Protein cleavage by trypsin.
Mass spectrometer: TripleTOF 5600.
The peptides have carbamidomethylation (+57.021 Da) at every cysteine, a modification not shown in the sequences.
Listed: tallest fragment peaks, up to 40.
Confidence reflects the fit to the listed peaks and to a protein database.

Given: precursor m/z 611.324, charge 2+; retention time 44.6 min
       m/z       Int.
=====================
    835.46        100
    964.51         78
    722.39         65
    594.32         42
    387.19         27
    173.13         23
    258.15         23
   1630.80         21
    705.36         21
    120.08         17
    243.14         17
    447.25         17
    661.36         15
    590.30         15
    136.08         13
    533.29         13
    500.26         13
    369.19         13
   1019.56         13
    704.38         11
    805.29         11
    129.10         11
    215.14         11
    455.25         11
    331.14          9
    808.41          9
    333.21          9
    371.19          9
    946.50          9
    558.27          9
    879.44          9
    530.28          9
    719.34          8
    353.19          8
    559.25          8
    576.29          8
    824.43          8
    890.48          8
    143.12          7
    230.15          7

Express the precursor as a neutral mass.
By the relation M = (m/z − 1.00728) × 2, M is 1220.633 Da.

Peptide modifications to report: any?
No modification to report.

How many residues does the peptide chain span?
Residue count: 11.

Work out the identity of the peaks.
y3+: 333.21
y4+: 447.25
y5+: 594.32
y6+: 722.39
y7+: 835.46
y8+: 964.51
b3+: 258.15
b4+: 387.19
y1-H2O+: 129.10
y6-H2O+: 704.38
y6-NH3+: 705.36
y8-H2O+: 946.50
a3+: 230.15
internal LE-CO: 215.14
internal LE: 243.14
internal EIQ: 371.19
Imm-F: 120.08

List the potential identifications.
SGLEIQFNSVK (99%)

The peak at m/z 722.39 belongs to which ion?
m/z 722.39 is assigned as y6+, that is, the last 6 residues (QFNSVK), charge 1+.